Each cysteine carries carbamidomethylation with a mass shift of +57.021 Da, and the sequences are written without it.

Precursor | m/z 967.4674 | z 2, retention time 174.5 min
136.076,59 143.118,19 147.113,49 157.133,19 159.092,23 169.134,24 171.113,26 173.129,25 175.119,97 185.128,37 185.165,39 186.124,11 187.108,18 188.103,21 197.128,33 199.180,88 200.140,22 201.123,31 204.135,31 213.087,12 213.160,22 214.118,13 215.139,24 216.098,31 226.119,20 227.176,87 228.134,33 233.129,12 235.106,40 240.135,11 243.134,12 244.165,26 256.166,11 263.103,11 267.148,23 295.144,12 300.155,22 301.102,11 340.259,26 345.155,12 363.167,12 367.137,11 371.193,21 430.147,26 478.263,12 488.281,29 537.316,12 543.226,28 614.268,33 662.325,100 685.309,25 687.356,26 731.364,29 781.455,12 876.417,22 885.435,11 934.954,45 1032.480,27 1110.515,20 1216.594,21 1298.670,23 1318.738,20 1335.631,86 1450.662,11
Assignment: ALADLDPGASFAVDTWER, fairly confident
Modified residues: none
Theoretical neutral mass: 1932.9218 Da
Explained intensity: 19%
Bonds covered: 8 of 17
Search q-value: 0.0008
From protein: Oxygen-dependent coproporphyrinogen-III oxidase, mitochondrial (CPOX, H0ZT91)
Organism: Taeniopygia guttata
Peak assignments:
- a2, 157.133
- Imm-W, 159.092
- y1, 175.119
- b2, 185.128
- b3, 256.166
- b4, 371.193
- y7, 876.417
- y9, 1110.515
- y12, 1335.631
- y13, 1450.662

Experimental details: The sample was prepared from Taeniopygia guttata. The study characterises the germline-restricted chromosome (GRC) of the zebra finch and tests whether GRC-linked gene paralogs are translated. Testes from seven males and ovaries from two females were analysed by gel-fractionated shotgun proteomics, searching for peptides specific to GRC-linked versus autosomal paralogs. Recorded for this sample: run type: fraction series; extract: RIPA buffer protein extract, SDS-PAGE in-gel tryptic digest. Digestion of the proteins employed trypsin. Fragmentation by HCD; spectra measured on Q Exactive.